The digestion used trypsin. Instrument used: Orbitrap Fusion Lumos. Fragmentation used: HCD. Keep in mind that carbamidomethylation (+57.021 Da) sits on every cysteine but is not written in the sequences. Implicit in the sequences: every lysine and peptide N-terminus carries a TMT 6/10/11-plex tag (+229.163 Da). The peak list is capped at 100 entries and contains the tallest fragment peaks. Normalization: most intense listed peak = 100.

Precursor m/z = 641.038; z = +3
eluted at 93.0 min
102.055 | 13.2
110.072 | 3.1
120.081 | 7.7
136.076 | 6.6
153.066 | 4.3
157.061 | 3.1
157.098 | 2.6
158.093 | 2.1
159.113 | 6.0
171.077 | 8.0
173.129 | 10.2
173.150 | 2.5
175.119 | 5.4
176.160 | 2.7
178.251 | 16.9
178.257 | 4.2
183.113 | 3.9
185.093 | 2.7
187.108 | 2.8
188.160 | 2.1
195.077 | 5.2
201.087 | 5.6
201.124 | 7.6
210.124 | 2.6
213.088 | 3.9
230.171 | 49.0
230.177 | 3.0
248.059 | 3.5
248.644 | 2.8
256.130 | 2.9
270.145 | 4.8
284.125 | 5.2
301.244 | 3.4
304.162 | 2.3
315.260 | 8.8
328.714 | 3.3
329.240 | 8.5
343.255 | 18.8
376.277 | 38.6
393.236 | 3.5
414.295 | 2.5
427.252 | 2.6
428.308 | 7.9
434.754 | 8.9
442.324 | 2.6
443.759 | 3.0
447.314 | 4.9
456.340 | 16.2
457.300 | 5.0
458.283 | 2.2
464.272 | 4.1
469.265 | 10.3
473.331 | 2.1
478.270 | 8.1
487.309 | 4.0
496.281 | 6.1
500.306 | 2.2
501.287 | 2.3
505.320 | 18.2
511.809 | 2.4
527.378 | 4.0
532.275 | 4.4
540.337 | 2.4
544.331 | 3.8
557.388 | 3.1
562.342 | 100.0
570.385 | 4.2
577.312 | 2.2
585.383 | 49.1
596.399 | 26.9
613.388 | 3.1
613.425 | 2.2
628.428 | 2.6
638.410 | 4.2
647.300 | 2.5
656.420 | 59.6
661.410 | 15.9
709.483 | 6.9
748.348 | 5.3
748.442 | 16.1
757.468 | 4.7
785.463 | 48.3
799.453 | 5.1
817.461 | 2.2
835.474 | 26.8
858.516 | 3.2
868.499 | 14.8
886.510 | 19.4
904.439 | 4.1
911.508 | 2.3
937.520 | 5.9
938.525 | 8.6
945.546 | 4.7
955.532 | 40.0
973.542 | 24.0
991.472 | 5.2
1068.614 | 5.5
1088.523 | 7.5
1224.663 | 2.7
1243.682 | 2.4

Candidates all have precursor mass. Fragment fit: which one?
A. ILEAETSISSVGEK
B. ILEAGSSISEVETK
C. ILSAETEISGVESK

A. b and y ions that find a matching peak: 13 for A, 5 for B and 6 for C.

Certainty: very high
Peak identities: 562.342 (y3) | 656.420 (b4) | 585.383 (b3) | 230.171 (intact tag) | 785.463 (b5) | 955.532 (b7-18) | 376.277 (y1) | 835.474 (y6) | 973.542 (b7) | 886.510 (b6) | 343.255 (b1) | 505.320 (y2) | 456.340 (b2) | 748.442 (y5) | 661.410 (y4) | 868.499 (b6-18) | 102.055 (immonium E) | 173.129 (int(SI-28)) | 315.260 (a1) | 201.124 (int(SI)) | 159.113 (int(SV-28)) | 201.087 (int(EA)) | 1068.614 (b8-18) | 945.546 (a7) | 757.468 (a5) | 638.410 (b4-18) | 487.309 (y2-18) | 183.113 (int(SI-18)) | 544.331 (y3-18) | 858.516 (a6) | 557.388 (a3) | 187.108 (int(SV)) | 157.098 (int(VG)) | 628.428 (a4) | 817.461 (y6-18)